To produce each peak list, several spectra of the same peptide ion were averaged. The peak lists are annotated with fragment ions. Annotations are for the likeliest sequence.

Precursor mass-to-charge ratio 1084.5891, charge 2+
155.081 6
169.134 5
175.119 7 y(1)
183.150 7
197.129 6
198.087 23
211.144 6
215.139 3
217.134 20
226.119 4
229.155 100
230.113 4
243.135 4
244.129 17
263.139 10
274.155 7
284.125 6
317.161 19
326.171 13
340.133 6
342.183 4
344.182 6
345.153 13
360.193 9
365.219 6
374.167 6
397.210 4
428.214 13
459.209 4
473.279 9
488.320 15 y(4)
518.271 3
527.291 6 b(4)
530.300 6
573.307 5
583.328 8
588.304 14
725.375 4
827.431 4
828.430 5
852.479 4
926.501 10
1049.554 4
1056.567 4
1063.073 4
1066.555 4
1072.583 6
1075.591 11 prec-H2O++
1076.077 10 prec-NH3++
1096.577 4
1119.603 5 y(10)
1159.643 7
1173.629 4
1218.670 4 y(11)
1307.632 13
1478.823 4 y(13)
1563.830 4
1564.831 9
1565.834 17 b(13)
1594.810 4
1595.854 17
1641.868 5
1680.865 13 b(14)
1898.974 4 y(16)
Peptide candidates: {"LRQEYFLVSSTIQDILSR": "90%"}
Calculated monoisotopic mass: 2167.1637 Da; Backbone bonds with an ion: 8 of 17; Protein match: Glycogen phosphorylase (glgP, P0AC86); Protein positions: 283-300; Order not fixed by the main ion series: L1-R2, Q3-E4, F6-L7, S9-Q13, I15-S17

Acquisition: The material is from Escherichia coli. The peptide ions were fragmented by HCD.